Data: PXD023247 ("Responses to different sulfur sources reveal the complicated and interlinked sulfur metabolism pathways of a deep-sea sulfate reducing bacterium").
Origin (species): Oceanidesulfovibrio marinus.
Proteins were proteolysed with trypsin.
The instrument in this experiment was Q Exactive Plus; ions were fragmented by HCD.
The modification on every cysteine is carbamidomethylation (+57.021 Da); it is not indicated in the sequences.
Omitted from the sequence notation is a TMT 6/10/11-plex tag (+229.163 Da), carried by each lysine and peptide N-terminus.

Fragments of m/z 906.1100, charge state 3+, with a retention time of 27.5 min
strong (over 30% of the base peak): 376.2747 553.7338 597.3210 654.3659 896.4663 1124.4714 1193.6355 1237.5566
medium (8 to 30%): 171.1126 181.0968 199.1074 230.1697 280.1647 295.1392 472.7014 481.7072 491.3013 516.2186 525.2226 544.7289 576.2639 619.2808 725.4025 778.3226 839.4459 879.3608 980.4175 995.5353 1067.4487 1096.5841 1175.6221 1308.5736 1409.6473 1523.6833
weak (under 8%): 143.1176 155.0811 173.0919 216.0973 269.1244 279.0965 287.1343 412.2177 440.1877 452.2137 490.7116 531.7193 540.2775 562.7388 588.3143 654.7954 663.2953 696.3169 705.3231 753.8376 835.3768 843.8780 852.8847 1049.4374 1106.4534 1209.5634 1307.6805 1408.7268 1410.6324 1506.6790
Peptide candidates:
  CGESDTTSGIATNPTVGNAYDK 99%
Modifications: only the fixed ones | Elemental formula: C107[13C]8H184N28[15N]2O43S | Matched intensity: 73% | Cleavages seen: 18 of 21 | Protein: D-galactarate dehydratase (DQK91_14340, A0A6P1ZDD1) | Protein's organism: Oceanidesulfovibrio marinus | Observed mass: 2715.308 Da | Residues the ladder does not order: C1-E3
Labelled peaks: 143.12 is GI-CO internal; 155.08 is AT-H2O internal; 171.11 is GI internal; 173.09 is AT internal; 181.10 is PT-H2O internal; 199.11 is PT internal; 216.10 is TN internal; 230.17 is tag ion; 269.12 is ATN-H2O internal; 279.10 is YD internal; 287.13 is ATN internal; 376.27 is y1; 412.22 is NPTV internal; 491.30 is y2; 540.28 is y8-NH3++; 576.26 is b3; 588.31 is y9-H2O++; 597.32 is y9++; 654.37 is y3; 663.30 is b4; 725.40 is y4; 778.32 is b5; 839.45 is y5; 896.47 is y6; 980.42 is b7; 995.54 is y7; 1049.44 is b8-H2O; 1067.45 is b8; 1096.58 is y8; 1106.45 is b9-H2O; 1124.47 is b9; 1175.62 is y9-H2O; 1193.64 is y9; 1209.56 is a10; 1237.56 is b10; 1307.68 is y10; 1408.73 is y11; 1409.65 is b12; 1523.68 is b13